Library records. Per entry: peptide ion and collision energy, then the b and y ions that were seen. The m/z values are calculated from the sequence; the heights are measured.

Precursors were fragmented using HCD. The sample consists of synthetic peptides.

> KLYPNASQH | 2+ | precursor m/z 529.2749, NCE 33
156.077 : 64 y1 | 242.186 : 12 b2 | 284.135 : 7 y2 | 327.154 : 14 y6^2+ | 371.167 : 15 y3 | 405.250 : 27 b3 | 408.685 : 11 y7^2+ | 442.204 : 10 y4 | 502.302 : 1 b4 | 556.247 : 11 y5 |
616.345 : 2 b5 | 653.300 : 100 y6 | 687.382 : 3 b6 | 774.414 : 4 b7 | 816.363 : 46 y7 | 902.473 : 10 b8 | 929.448 : 13 y8

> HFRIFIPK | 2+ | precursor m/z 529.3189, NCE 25
147.113 : 13 y1 | 244.166 : 97 y2 | 285.135 : 3 b2 | 351.198 : 3 b5^2+ | 357.250 : 4 y3 | 407.740 : 22 b6^2+ | 456.266 : 20 b7^2+ | 460.789 : 2 y7^2+ | 554.320 : 2 b4 | 701.388 : 10 b5 |
773.503 : 3 y6 | 814.472 : 100 b6 | 920.572 : 5 y7

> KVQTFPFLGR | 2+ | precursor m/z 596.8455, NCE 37
175.119 : 15 y1 | 228.171 : 8 b2 | 232.140 : 8 y2 | 295.176 : 8 y5^2+ | 345.224 : 6 y3 | 356.229 : 5 b3 | 368.711 : 1 y6^2+ | 457.277 : 2 b4 | 492.293 : 7 y4 | 589.346 : 84 y5 |
604.345 : 3 b5 | 736.414 : 39 y6 | 837.462 : 66 y7 | 848.466 : 2 b7 | 965.520 : 100 y8 | 1064.589 : 60 y9

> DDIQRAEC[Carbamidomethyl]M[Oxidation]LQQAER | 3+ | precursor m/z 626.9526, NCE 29
175.119 : 21 y1 | 231.061 : 22 b2 | 304.162 : 13 y2 | 314.656 : 1 b5^2+ | 316.162 : 7 y5^2+ | 344.145 : 12 b3 | 350.175 : 1 b6^2+ | 372.704 : 5 y6^2+ | 375.199 : 35 y3 | 414.696 : 5 b7^2+ |
472.204 : 2 b4 | 494.711 : 19 b8^2+ | 503.257 : 81 y4 | 526.237 : 9 y8^2+ | 568.229 : 25 b9^2+ | 624.771 : 4 b10^2+ | 628.305 : 12 b5 | 631.316 : 100 y5 | 699.342 : 15 b6 | 704.327 : 28 y11^2+ |
744.400 : 49 y6 | 752.830 : 2 b12^2+ | 768.356 : 75 y12^2+ | 788.348 : 1 b13^2+ | 824.898 : 32 y13^2+ | 828.385 : 40 b7 | 882.412 : 9 y14^2+ | 891.435 : 13 y7 | 988.415 : 17 b8 | 1051.466 : 7 y8 |
1135.451 : 24 b9 | 1248.535 : 10 b10 | 1376.593 : 2 b11

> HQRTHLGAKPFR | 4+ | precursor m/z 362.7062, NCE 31
175.119 : 62 y1 | 210.124 : 41 y3^2+ | 322.187 : 37 y2 | 330.670 : 37 b5^2+ | 387.212 : 10 b6^2+ | 415.723 : 47 b7^2+ | 419.240 : 100 y3 | 437.586 : 8 y11^3+ | 451.241 : 22 b8^2+ | 515.289 : 7 b9^2+ |
660.332 : 14 b5 | 675.394 : 8 y6

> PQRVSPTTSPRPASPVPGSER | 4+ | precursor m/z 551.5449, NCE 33
175.119 : 24 y1 | 226.119 : 7 b2 | 273.138 : 35 y5^2+ | 284.664 : 8 b5^2+ | 333.190 : 7 b6^2+ | 383.714 : 6 b7^2+ | 391.194 : 3 y3 | 434.238 : 3 b8^2+ | 448.215 : 13 y4 | 488.264 : 9 b14^3+ |
498.759 : 4 y10^2+ | 545.268 : 100 y5 | 568.320 : 11 b5 | 625.336 : 16 y12^2+ | 668.852 : 11 y13^2+ | 702.707 : 9 y20^3+ | 719.376 : 26 y14^2+ | 731.892 : 62 b14^2+ | 769.900 : 7 y15^2+ | 818.426 : 7 y16^2+ |
828.421 : 3 y8 | 829.952 : 16 b16^2+ | 996.511 : 2 y10 | 1053.556 : 3 y20^2+